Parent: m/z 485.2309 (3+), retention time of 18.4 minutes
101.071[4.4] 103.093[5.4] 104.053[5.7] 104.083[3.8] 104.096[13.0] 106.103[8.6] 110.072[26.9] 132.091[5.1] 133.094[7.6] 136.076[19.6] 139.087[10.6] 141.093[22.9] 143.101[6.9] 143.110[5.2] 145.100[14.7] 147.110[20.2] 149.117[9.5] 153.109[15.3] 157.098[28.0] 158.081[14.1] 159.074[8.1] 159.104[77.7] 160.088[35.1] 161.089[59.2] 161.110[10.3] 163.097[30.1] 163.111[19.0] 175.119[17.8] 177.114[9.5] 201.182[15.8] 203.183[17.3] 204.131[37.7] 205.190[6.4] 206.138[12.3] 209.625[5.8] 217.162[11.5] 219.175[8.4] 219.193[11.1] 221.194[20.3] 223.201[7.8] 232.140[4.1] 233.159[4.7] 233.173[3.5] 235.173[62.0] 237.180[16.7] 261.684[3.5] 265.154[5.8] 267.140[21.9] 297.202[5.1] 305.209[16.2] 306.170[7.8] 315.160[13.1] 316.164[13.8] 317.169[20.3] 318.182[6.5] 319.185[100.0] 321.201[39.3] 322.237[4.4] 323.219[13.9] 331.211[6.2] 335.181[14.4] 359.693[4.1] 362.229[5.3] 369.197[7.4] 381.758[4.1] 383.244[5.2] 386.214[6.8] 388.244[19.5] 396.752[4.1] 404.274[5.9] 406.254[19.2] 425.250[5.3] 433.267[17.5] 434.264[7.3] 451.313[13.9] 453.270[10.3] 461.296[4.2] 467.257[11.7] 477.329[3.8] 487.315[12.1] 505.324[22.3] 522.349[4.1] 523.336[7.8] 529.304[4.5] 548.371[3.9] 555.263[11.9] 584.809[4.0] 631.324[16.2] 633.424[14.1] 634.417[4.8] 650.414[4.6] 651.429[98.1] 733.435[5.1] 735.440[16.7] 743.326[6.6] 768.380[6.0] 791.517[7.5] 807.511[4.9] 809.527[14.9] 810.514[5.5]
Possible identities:
#1 [+304.2054]-QYDGMGEHGR (prob. 90%)
Modified residues: an iTRAQ 8-plex tag on the N-terminus | Monoisotopic mass: 1452.6723 Da | Precursor error: -1.0 ppm | Share of listed intensity explained: 9% | Protein match: Progestin membrane receptor component 1 (C7M84_000766, A0A3R7QW84) | Position in protein: 142-151 | Stretches of unproven order: Y2-D3, G6-E7
Assignments:
imm(H) 110.072
imm(Y) 136.076
y1 175.119
b1 433.267
y5 555.263
y3 369.197
y7 743.326
b4 768.380
imm(M) 104.053
imm(Q) 101.071
y2 232.140

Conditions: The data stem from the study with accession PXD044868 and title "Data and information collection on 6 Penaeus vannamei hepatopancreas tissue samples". Sample: Penaeus vannamei. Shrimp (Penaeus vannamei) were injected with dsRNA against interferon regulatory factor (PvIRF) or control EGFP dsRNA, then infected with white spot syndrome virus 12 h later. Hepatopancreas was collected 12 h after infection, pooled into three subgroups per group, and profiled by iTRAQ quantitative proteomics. Proteolysis: trypsin. The mass spectrometer used for acquisition was Q Exactive HF.